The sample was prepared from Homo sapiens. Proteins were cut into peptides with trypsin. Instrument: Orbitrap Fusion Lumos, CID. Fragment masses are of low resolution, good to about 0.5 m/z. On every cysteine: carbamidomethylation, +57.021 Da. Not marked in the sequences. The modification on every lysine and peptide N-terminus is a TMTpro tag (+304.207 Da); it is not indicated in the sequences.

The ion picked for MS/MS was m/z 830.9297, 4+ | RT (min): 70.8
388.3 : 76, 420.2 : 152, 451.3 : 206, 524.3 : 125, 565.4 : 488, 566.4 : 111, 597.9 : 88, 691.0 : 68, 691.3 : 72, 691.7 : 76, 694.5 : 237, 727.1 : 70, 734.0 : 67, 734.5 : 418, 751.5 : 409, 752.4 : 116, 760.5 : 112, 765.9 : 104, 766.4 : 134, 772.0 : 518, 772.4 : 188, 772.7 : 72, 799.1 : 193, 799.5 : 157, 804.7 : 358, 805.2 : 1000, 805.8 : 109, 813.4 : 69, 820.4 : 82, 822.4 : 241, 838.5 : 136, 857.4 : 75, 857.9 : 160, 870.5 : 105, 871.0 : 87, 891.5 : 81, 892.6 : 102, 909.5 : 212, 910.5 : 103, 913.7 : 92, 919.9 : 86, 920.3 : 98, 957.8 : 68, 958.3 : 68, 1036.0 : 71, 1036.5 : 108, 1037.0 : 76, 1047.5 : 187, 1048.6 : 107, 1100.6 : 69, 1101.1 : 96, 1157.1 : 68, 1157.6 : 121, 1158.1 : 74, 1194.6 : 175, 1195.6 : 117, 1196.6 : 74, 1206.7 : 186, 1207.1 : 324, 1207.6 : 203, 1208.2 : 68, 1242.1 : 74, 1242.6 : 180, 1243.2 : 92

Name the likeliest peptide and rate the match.
DGPGETDAFGNSEGKELVASGENK (high)

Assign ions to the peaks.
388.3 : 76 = ?, 420.2 : 152 = b1 or y5²⁺, 451.3 : 206 = y1, 524.3 : 125 = ?, 565.4 : 488 = y2, 566.4 : 111 = y2 iso1, 597.9 : 88 = ?, 691.0 : 68 = ?, 691.3 : 72 = ?, 691.7 : 76 = ?, 694.5 : 237 = y3, 727.1 : 70 = b12²⁺, 734.0 : 67 = ?, 734.5 : 418 = y4-NH3, 751.5 : 409 = y4, 752.4 : 116 = y4 iso1, 760.5 : 112 = b5, 765.9 : 104 = ?, 766.4 : 134 = ?, 772.0 : 518 = ?, 772.4 : 188 = ?, 772.7 : 72 = ?, 799.1 : 193 = ?, 799.5 : 157 = ?, 804.7 : 358 = ?, 805.2 : 1000 = ?, 805.8 : 109 = ?, 813.4 : 69 = ?, 820.4 : 82 = ?, 822.4 : 241 = ?, 838.5 : 136 = y5, 857.4 : 75 = ?, 857.9 : 160 = ?, 870.5 : 105 = y11²⁺, 871.0 : 87 = ?, 891.5 : 81 = y6-H2O, 892.6 : 102 = ?, 909.5 : 212 = y6, 910.5 : 103 = y6 iso1, 913.7 : 92 = ?, 919.9 : 86 = ?, 920.3 : 98 = ?, 957.8 : 68 = ?, 958.3 : 68 = ?, 1036.0 : 71 = ?, 1036.5 : 108 = ?, 1037.0 : 76 = ?, 1047.5 : 187 = b8, 1048.6 : 107 = b8 iso1, 1100.6 : 69 = b16²⁺, 1101.1 : 96 = ?, 1157.1 : 68 = b17²⁺, 1157.6 : 121 = ?, 1158.1 : 74 = ?, 1194.6 : 175 = b9, 1195.6 : 117 = b9 iso1, 1196.6 : 74 = ?, 1206.7 : 186 = b18²⁺, 1207.1 : 324 = ?, 1207.6 : 203 = ?, 1208.2 : 68 = ?, 1242.1 : 74 = b19²⁺, 1242.6 : 180 = ?, 1243.2 : 92 = ?

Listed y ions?
y1, y2, y3, y4, y5, y6 and y11.